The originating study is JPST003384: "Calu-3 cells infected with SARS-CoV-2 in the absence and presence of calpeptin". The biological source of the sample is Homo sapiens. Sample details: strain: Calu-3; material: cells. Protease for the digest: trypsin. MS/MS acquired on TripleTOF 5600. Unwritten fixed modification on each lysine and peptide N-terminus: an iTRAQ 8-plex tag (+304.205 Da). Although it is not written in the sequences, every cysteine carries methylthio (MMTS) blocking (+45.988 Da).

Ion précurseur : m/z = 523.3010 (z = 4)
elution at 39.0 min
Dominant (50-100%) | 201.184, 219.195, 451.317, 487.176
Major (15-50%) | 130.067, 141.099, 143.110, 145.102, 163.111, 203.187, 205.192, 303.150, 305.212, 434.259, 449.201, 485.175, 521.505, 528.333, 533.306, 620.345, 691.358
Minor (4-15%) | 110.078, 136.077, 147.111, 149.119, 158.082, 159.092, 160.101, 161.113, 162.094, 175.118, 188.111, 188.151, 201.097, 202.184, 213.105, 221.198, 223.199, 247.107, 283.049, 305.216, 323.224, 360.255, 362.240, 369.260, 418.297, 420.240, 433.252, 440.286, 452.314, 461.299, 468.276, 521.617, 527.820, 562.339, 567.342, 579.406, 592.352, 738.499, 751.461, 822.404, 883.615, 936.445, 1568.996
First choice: EWAMNVGDKK
Reliability: 0.99
Close rivals: nothing close
Modified residues: only the fixed ones
Bonds covered: 8 of 9
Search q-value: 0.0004
Protein match: Catechol O-methyltransferase (COMT, P21964)
Organism: Homo sapiens
Observed mass: 2089.175 Da
Residues the ladder does not order: G7-D8
Peak annotations: 451.32 is y1, 883.62 is y2, 528.33 is y4²⁺, 434.26 is b1, 620.35 is b2, 691.36 is b3, 822.40 is b4, 936.45 is b5, 159.09 is imm(W), 305.21 is whole tag